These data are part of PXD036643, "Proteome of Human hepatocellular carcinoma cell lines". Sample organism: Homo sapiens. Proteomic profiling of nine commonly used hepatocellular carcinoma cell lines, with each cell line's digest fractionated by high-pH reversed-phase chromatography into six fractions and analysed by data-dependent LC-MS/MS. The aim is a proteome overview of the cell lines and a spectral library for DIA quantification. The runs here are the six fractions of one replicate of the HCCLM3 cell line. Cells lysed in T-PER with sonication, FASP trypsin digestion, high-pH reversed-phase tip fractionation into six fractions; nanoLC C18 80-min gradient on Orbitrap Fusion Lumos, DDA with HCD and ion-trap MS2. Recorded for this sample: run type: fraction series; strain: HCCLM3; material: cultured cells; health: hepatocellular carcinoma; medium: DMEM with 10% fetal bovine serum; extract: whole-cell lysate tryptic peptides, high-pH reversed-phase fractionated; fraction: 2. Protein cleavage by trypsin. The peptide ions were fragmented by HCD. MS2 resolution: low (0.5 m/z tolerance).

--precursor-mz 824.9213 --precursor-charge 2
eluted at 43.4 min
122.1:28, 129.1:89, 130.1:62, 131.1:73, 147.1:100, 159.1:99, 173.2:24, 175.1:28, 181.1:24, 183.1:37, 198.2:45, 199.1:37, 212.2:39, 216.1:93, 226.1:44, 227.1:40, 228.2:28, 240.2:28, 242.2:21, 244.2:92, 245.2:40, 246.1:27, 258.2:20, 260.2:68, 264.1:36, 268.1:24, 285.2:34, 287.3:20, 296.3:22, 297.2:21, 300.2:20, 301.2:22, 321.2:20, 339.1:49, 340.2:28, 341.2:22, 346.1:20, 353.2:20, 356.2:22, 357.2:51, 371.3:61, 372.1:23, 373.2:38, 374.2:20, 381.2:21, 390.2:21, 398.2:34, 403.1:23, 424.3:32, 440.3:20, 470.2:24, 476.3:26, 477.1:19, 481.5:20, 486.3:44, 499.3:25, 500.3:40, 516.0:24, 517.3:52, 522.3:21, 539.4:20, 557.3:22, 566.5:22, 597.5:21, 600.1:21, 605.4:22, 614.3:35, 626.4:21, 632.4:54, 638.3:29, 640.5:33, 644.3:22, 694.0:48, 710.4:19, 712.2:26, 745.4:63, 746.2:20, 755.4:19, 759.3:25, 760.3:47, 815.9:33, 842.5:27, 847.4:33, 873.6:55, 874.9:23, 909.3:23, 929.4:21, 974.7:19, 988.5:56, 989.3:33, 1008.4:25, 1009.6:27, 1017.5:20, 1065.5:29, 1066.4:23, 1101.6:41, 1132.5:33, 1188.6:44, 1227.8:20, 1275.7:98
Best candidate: SASQSSLDKLDQELK, probability 0.99
PTMs: none
Monoisotopic mass: 1647.8315 Da
Precursor mass error: -2.1 ppm
Intensity explained: 36%
Bonds covered: 12 of 14
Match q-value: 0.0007
Protein match: C-Jun-amino-terminal kinase-interacting protein 4 (SPAG9, O60271)
Position in protein: 728-742
Precursor neutral mass: 1647.828 Da
Fragment annotation:
* 147.1 = y(1)
* 260.2 = y(2)
* 517.3 = y(4)
* 632.4 = y(5)
* 745.4 = y(6)
* 873.6 = y(7)
* 988.5 = y(8)
* 1101.6 = y(9)
* 1188.6 = y(10)
* 1275.7 = y(11)
* 159.1 = b(2)
* 246.1 = b(3)
* 374.2 = b(4)
* 1017.5 = b(10)
* 1132.5 = b(11)
* 129.1 = y(1)-18
* 242.2 = y(2)-18
* 499.3 = y(4)-18
* 356.2 = b(4)-18
* 357.2 = b(4)-17
* 644.3 = b(7)-17
* 759.3 = b(8)-17
* 131.1 = a(2)
* 346.1 = a(4)
* 815.9 = precursor-18^2
* 746.2 = y(6) 13C
* 989.3 = y(8) 13C